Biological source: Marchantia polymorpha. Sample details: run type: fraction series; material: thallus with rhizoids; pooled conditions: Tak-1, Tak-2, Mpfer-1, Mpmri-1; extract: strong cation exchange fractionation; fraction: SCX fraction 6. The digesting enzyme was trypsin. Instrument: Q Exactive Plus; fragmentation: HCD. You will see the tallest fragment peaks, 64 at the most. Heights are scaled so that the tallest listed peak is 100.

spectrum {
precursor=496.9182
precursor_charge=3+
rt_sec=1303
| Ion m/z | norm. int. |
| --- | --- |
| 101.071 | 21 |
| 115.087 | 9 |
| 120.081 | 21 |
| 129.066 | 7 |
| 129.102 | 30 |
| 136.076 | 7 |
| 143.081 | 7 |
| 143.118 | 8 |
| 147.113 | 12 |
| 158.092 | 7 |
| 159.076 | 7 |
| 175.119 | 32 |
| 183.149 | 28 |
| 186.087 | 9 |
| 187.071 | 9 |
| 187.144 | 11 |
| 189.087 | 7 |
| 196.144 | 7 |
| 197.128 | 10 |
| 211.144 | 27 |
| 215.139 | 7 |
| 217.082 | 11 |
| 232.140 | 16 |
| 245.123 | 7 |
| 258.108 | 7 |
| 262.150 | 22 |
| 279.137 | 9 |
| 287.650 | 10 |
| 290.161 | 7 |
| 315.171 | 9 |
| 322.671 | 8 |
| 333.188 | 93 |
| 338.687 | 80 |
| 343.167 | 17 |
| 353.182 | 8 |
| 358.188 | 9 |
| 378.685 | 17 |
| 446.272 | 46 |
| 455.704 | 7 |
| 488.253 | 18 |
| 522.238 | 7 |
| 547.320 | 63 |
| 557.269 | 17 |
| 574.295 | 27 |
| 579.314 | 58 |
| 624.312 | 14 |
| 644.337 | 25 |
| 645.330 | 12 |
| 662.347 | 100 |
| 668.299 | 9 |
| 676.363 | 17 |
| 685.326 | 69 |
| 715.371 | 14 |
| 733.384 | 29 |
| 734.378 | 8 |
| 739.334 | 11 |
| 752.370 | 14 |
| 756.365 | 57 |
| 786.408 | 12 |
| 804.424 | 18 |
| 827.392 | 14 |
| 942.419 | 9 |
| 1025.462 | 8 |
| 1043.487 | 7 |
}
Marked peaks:
m/z 101.071: immonium Q
m/z 115.087: internal AA-CO
m/z 143.081: internal AA
m/z 158.092: y(1)-NH3
m/z 159.076: internal AS
m/z 175.119: y(1)
m/z 186.087: internal QG
m/z 187.071: internal GE
m/z 187.144: internal TL-CO
m/z 189.087: internal DT-CO
m/z 197.128: internal TL-H2O
m/z 215.139: internal TL
m/z 217.082: internal DT
m/z 245.123: y(2)-NH3
m/z 258.108: internal EQ
m/z 262.150: y(2)
m/z 279.137: b(6)^2
m/z 322.671: y(6)-H2O^2
m/z 333.188: y(3)
m/z 343.167: b(7)^2
m/z 358.188: y(7)-H2O^2
m/z 378.685: b(8)^2
m/z 446.272: y(4)
m/z 522.238: b(11)^2
m/z 547.320: y(5)
m/z 557.269: b(6)
m/z 644.337: y(6)-H2O
m/z 662.347: y(6)
m/z 668.299: b(7)-NH3
m/z 685.326: b(7)
m/z 715.371: y(7)-H2O
m/z 733.384: y(7)
m/z 739.334: b(8)-NH3
m/z 756.365: b(8)
m/z 786.408: y(8)-H2O
m/z 804.424: y(8)
m/z 942.419: b(10)
m/z 1025.462: b(11)-H2O
Plausible peptides:
  KGEQGGQAADTLASR, probability 99%
Explained intensity: 64% | Bonds covered: 9 of 14 | Protein: Uncharacterized protein (AXG93_3556s1030, A0A176WJB8) | Species: Marchantia polymorpha